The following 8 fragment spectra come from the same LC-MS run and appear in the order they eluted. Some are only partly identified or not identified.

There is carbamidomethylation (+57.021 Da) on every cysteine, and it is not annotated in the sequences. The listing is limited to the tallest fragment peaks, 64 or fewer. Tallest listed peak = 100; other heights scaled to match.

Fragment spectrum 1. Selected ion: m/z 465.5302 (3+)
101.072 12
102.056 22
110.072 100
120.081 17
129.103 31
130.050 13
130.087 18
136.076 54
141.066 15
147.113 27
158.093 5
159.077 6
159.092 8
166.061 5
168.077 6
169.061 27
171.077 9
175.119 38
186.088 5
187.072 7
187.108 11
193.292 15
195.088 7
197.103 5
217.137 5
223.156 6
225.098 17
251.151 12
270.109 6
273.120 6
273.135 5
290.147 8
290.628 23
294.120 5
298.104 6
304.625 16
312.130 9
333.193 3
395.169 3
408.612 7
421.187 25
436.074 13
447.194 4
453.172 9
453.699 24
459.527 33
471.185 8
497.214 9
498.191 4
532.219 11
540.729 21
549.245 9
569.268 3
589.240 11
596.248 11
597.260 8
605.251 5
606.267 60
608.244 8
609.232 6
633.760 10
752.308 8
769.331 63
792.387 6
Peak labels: 175.119 [y1 +R]; 290.147 [y2 +D]; 421.187 [y3 +M]; 549.245 [y4 +Q]; 606.267 [y5 +G]; 769.331 [y6 +Y]; 453.699 [y7 2+ +H]; 497.214 [y8 2+ +S]; 540.729 [y9 2+ +S]; 605.251 [y10 2+ +Q[Deamidated]]; 633.760 [y11 2+ +G]; 186.088 [b2 +QG]; 273.120 [y2-NH3]; 532.219 [y4-NH3]; 589.240 [y5-NH3]; 752.308 [y6-NH3]; 596.248 [y10-H2O 2+]; 168.077 [b2-H2O]; 169.061 [b2-NH3]; 298.104 [b3-NH3]; 471.185 [b5-H2O]; 608.244 [b6-H2O]; 609.232 [b6-NH3]; 304.625 [b6-H2O 2+]; 101.072 [a1]; 158.093 [a2]; 459.527 [p-H2O 3+]; 159.077 [GQ[Deamidated]-CO internal]; 187.072 [GQ[Deamidated] internal]; 197.103 [SH-CO internal]; 225.098 [SH internal]; 294.120 [SSH-H2O internal]; 312.130 [SSH internal]; 110.072 [immonium H]; 136.076 [immonium Y]
Leading candidate: QGQ[Deamidated]SSHYGQMDR (prob. 99%)
Theoretical neutral mass: 1393.5681 Da
Precursor error: +0.5 ppm
Bond coverage: 11 of 11
Protein match: Repetin (RPTN, Q6XPR3)

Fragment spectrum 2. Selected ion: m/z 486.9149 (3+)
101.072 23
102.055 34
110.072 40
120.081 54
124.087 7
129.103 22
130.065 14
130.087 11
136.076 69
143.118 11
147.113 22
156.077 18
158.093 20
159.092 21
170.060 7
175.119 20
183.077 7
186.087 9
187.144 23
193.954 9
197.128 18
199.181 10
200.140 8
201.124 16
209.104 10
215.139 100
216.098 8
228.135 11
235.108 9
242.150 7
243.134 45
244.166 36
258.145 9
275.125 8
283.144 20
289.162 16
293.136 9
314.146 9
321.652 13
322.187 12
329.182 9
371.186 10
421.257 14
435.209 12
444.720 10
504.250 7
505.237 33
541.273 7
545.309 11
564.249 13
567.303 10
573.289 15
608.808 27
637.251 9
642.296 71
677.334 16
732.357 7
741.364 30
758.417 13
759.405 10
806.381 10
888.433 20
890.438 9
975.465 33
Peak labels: 175.119 [y1 +R]; 289.162 [y2 +N]; 505.237 [y4 +SE]; 642.296 [y5 +H]; 321.652 [y5 2+]; 741.364 [y6 +V]; 888.433 [y7 +F]; 444.720 [y7 2+]; 975.465 [y8 +S]; 573.289 [y10 2+ +GL]; 608.808 [y11 2+ +A]; 243.134 [b2 +LE]; 158.093 [y1-NH3]; 215.139 [a2]; 201.124 [LS internal]; 235.108 [SF internal]; 242.150 [AGL internal]; 258.145 [GLS internal]; 329.182 [AGLS internal]; 102.055 [immonium E]; 110.072 [immonium H]; 120.081 [immonium F]
Leading candidate: LEAGLSFVHSENR (prob. 99%)
Theoretical neutral mass: 1457.7263 Da
Precursor error: -2.3 ppm
Bond coverage: 9 of 12
Protein match: Microtubule-associated serine/threonine-protein kinase 4 (MAST4, O15021)

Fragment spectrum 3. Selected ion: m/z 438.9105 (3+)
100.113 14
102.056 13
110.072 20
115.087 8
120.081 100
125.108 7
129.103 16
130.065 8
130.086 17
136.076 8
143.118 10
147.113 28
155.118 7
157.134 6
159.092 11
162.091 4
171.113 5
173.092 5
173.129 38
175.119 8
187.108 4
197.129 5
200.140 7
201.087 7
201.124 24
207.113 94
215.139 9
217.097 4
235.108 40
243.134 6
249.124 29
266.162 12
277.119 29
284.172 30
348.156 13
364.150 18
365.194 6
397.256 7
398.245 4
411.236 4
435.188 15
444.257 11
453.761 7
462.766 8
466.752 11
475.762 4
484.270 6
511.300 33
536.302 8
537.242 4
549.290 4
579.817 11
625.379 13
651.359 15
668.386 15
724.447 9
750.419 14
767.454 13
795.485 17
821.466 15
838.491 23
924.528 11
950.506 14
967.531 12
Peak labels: 147.113 [y1 +K]; 284.172 [y2 +H]; 397.256 [y3 +I]; 668.386 [y5 +RN[Deamidated]]; 767.454 [y6 +V]; 838.491 [y7 +A]; 967.531 [y8 +E]; 484.270 [y8 2+]; 201.124 [b2 +LS]; 129.103 [y1-H2O]; 130.086 [y1-NH3]; 266.162 [y2-H2O]; 651.359 [y5-NH3]; 821.466 [y7-NH3]; 411.236 [y7-NH3 2+]; 950.506 [y8-NH3]; 475.762 [y8-NH3 2+]; 549.290 [y9-NH3 2+]; 173.129 [a2]; 143.118 [AV-CO internal]; 171.113 [AV internal]; 173.092 [EA-CO internal]; 201.087 [EA internal]; 207.113 [SF-CO internal]; 217.097 [SF-H2O internal]; 235.108 [SF internal]; 249.124 [FE-CO internal]; 277.119 [FE internal]; 348.156 [FEA internal]; 364.150 [SFE internal]; 435.188 [SFEA internal]; 102.056 [immonium E]; 110.072 [immonium H]; 120.081 [immonium F]
Leading candidate: LSFEAVRN[Deamidated]IHK (prob. 85%); LSFEAVR[Deamidated]NIHK (prob. 15%)
Localization is not certain.
Theoretical neutral mass: 1313.7092 Da
Precursor error: +0.4 ppm
Bond coverage: 8 of 10
Protein match: Stromal interaction molecule 1 (STIM1, Q13586)

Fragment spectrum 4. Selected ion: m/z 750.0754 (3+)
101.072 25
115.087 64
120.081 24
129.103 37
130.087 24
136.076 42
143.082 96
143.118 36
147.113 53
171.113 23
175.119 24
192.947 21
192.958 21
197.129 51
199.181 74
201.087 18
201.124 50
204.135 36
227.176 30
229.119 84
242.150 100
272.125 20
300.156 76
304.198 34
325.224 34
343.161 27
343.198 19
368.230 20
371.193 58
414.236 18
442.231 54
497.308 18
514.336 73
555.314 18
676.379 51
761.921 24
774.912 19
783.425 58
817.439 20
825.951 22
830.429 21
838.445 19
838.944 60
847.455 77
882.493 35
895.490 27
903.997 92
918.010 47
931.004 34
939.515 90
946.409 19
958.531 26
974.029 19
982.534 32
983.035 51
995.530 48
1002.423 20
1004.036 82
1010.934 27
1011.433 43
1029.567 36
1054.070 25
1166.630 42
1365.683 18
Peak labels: 147.113 [y1 +K]; 958.531 [y8]; 1029.567 [y9 +A]; 1166.630 [y10 +H]; 783.425 [y14 2+]; 847.455 [y15 2+ +Q]; 903.997 [y16 2+ +L]; 939.515 [y17 2+ +A]; 1004.036 [y18 2+ +E]; 143.082 [b2 +AA]; 242.150 [b3 +V]; 371.193 [b4 +E]; 442.231 [b5 +A]; 555.314 [b6 +L]; 129.103 [y1-H2O]; 130.087 [y1-NH3]; 774.912 [y14-NH3 2+]; 838.445 [y15-H2O 2+]; 838.944 [y15-NH3 2+]; 895.490 [y16-NH3 2+]; 931.004 [y17-NH3 2+]; 995.530 [y18-NH3 2+]; 115.087 [a2]; 343.198 [a4]; 414.236 [a5]; 143.118 [AV-CO internal]; 171.113 [AV internal]; 201.087 [EA internal]; 201.124 [VE-CO internal]; 229.119 [VE internal]; 300.156 [AVE internal]; 101.072 [immonium Q]
Leading candidate: AAVEALQSQALHATSQ[Deamidated]QPLRK (prob. 45%); AAVEALQSQALHATSQQ[Deamidated]PLRK (prob. 35%); AAVEALQSQALHATSQQPLR[Deamidated]K (prob. 20%)
Localization is not certain.
Protein match: Septin-8 (SEPTIN8, Q92599)

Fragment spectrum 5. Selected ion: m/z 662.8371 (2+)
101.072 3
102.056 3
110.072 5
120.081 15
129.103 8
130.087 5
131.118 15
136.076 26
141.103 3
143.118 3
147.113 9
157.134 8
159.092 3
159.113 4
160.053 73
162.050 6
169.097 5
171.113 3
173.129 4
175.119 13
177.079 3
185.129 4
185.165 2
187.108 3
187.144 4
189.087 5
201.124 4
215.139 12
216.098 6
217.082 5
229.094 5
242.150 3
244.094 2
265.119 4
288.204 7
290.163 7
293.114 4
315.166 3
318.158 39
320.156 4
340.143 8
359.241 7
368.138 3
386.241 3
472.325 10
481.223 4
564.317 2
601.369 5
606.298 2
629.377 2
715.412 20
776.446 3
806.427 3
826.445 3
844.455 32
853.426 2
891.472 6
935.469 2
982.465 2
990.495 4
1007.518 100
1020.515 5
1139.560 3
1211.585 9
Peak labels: 175.119 [y1 +R]; 288.204 [y2 +L]; 359.241 [y3 +A]; 472.325 [y4 +L]; 601.369 [y5 +E]; 715.412 [y6 +N]; 844.455 [y7 +E]; 1007.518 [y8 +Y]; 826.445 [y7-H2O]; 990.495 [y8-NH3]; 102.056 [immonium E]; 136.076 [immonium Y]
Leading candidate: [Acetyl]-M[Oxidation]KYENELALR (prob. 90%)
Theoretical neutral mass: 1323.6493 Da
Precursor error: +7.8 ppm
Bond coverage: 8 of 9
Protein match: Keratin, type I cytoskeletal 12 (KRT12, Q99456)

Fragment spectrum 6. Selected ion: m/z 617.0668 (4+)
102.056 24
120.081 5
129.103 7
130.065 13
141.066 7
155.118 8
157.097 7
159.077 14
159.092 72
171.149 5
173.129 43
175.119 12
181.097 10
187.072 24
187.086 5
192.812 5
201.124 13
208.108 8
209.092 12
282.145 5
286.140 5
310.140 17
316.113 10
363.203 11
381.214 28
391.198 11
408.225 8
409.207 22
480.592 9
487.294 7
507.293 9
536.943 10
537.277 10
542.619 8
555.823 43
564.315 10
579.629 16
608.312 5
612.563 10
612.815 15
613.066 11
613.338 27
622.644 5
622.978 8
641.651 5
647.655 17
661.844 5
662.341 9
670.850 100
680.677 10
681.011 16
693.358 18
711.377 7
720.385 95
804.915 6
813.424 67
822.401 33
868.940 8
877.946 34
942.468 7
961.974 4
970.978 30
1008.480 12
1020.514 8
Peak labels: 175.119 [y1 +R]; 487.294 [y8 2+]; 555.823 [y9 2+ +H]; 613.338 [y10 2+ +D]; 670.850 [y11 2+ +D]; 720.385 [y12 2+ +V]; 480.592 [y12 3+]; 813.424 [y13 2+ +W]; 542.619 [y13 3+]; 877.946 [y14 2+ +E]; 942.468 [y15 2+ +E]; 970.978 [y16 2+ +G]; 647.655 [y16 3+]; 1020.514 [y17 2+ +V]; 680.677 [y17 3+]; 661.844 [y11-H2O 2+]; 662.341 [y11-NH3 2+]; 804.915 [y13-NH3 2+]; 868.940 [y14-H2O 2+]; 961.974 [y16-H2O 2+]; 208.108 [b2-H2O]; 209.092 [b2-NH3]; 310.140 [b3-NH3]; 408.225 [b4-H2O]; 409.207 [b4-NH3]; 507.293 [b5-H2O]; 564.315 [b6-H2O]; 693.358 [b7-H2O]; 822.401 [b8-H2O]; 1008.480 [b9-H2O]; 612.563 [p-H2O 4+]; 612.815 [p-NH3 4+]; 129.103 [VG-CO internal]; 157.097 [VG internal]; 159.077 [GE-CO internal]; 173.129 [TV-CO internal]; 187.072 [GE internal]; 201.124 [TV internal]; 286.140 [VGE internal]; 316.113 [GEE internal]; 102.056 [immonium E]; 159.092 [immonium W]; 613.066 [p-NH3 4+ iso1]; 681.011 [y17 3+ iso1]
Leading candidate: QPTVVGEEWVDDHSRETVILR (prob. 99%)
Theoretical neutral mass: 2464.2347 Da
Precursor error: +1.4 ppm
Bond coverage: 11 of 20
Protein match: Cornulin (CRNN, Q9UBG3)

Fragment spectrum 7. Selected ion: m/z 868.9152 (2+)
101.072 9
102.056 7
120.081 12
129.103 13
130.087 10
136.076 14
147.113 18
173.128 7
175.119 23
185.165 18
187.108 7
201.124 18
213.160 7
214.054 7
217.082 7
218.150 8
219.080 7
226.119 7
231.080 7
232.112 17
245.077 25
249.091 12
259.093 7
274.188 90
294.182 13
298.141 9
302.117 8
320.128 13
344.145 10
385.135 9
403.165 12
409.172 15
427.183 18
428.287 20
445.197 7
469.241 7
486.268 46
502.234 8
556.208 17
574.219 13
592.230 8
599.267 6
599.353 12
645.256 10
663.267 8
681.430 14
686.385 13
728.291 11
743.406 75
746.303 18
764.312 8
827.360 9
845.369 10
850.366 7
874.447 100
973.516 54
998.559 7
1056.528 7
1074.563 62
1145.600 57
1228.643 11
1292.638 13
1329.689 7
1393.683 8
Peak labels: 175.119 [y1 +R]; 274.188 [y2 +V]; 486.268 [y4 +PD]; 599.353 [y5 +L]; 686.385 [y6 +S]; 743.406 [y7 +G]; 874.447 [y8 +M]; 973.516 [y9 +V]; 1074.563 [y10 +T]; 1145.600 [y11 +A]; 1292.638 [y12 +M[Oxidation]]; 1393.683 [y13 +T]; 245.077 [b2 +ED]; 344.145 [b3 +V]; 445.197 [b4 +T]; 592.230 [b5 +M[Oxidation]]; 663.267 [b6 +A]; 764.312 [b7 +T]; 469.241 [y4-NH3]; 1228.643 [y12-CH4SO]; 1329.689 [y13-CH4SO]; 427.183 [b4-H2O]; 574.219 [b5-H2O]; 599.267 [b6-CH4SO]; 645.256 [b6-H2O]; 746.303 [b7-H2O]; 845.369 [b8-H2O]; 102.056 [a1]; 217.082 [a2]; 173.128 [VT-CO internal]; 201.124 [VT internal]; 219.080 [M[Oxidation]A internal]; 231.080 [TM[Oxidation]-H2O internal]; 249.091 [TM[Oxidation] internal]; 302.117 [TM[Oxidation]A-H2O internal]; 320.128 [TM[Oxidation]A internal]
Leading candidate: EDVTM[Oxidation]ATVMGSLPDVR (prob. 99%)
Theoretical neutral mass: 1735.8121 Da
Precursor error: +2.2 ppm
Bond coverage: 13 of 15
Protein match: Polyunsaturated fatty acid lipoxygenase ALOX12 (ALOX12, P18054)

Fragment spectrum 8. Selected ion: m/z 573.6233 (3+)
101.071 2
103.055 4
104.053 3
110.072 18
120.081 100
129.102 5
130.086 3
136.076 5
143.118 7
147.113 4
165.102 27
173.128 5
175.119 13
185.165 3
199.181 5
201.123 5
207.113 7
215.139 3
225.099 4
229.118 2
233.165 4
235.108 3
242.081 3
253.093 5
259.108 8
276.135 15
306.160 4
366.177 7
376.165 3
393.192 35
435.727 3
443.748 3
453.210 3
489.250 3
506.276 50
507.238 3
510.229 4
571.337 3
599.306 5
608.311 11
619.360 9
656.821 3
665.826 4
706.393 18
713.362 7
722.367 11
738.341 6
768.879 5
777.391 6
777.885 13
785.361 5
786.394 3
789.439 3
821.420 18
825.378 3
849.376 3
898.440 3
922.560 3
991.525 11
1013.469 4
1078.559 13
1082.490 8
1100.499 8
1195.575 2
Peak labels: 175.119 [y1 +R]; 306.160 [y2 +M]; 393.192 [y3 +S]; 506.276 [y4 +I]; 619.360 [y5 +L]; 706.393 [y6 +S]; 821.420 [y7 +D]; 991.525 [y9 +GL]; 1078.559 [y10 +S]; 608.311 [y11 2+ +H]; 665.826 [y12 2+ +D]; 722.367 [y13 2+ +L]; 786.394 [y14 2+ +Q]; 276.135 [b2 +FQ]; 785.361 [b7]; 898.440 [b8 +L]; 1013.469 [b9 +D]; 507.238 [b9 2+]; 1100.499 [b10 +S]; 376.165 [y3-NH3]; 489.250 [y4-NH3]; 599.306 [y11-H2O 2+]; 656.821 [y12-H2O 2+]; 713.362 [y13-H2O 2+]; 777.391 [y14-H2O 2+]; 777.885 [y14-NH3 2+]; 259.108 [b2-NH3]; 1082.490 [b10-H2O]; 1195.575 [b11-H2O]; 173.128 [SL-CO internal]; 201.123 [SL internal]; 225.099 [HS internal]; 229.118 [LD internal]; 253.093 [DH internal]; 366.177 [LDH internal]; 453.210 [LDHS internal]; 101.071 [immonium Q]; 104.053 [immonium M]; 110.072 [immonium H]; 120.081 [immonium F]
Leading candidate: FQLDHSGLDSLISMR (prob. 99%)
Theoretical neutral mass: 1717.8458 Da
Precursor error: +1.3 ppm
Bond coverage: 14 of 14
Protein match: Extended synaptotagmin-3 (ESYT3, A0FGR9)

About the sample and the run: Species: Homo sapiens. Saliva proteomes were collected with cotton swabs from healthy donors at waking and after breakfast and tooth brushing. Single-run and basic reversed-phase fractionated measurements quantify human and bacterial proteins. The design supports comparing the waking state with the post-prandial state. Sample details: material: saliva; clinical group: healthy; fraction: 5. The protease used was trypsin. Fragmentation used: HCD.